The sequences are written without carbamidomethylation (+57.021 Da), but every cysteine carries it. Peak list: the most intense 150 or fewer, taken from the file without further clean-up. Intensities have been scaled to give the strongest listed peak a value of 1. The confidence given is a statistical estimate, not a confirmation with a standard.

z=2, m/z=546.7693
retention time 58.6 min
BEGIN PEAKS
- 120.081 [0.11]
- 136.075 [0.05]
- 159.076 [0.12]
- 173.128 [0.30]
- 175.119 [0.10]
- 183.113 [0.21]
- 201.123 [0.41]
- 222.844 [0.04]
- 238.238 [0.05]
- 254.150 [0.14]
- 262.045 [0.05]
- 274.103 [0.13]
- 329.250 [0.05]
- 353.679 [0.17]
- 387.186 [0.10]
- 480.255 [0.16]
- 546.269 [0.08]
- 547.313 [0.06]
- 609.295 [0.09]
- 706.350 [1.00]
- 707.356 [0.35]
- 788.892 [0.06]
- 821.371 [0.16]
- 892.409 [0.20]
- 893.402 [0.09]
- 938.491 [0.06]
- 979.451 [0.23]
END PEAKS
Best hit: LSADPESFAR
Estimated confidence: 0.99
Mods: none
Formula: C47H73N13O17
Error: -0.6 ppm
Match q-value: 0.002
Precursor neutral mass: 1091.524 Da
Specificity: one end was not made by the enzyme
Stretches of unproven order: S7-A9
What each peak is:
* 120.081 = immonium F
* 159.076 = internal SA
* 173.128 = a2+
* 175.119 = y1+
* 183.113 = b2-H2O+
* 201.123 = b2+
* 254.150 = b3-H2O+
* 274.103 = internal SAD
* 353.679 = y6++
* 387.186 = b4+
* 480.255 = y4+
* 609.295 = y5+
* 706.350 = y6+
* 707.356 = y6+ isotope
* 821.371 = y7+
* 892.409 = y8+
* 979.451 = y9+

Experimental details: The study's record names Physcomitrium patens and Arabidopsis thaliana. The digestion used trypsin. Instrument = Q Exactive.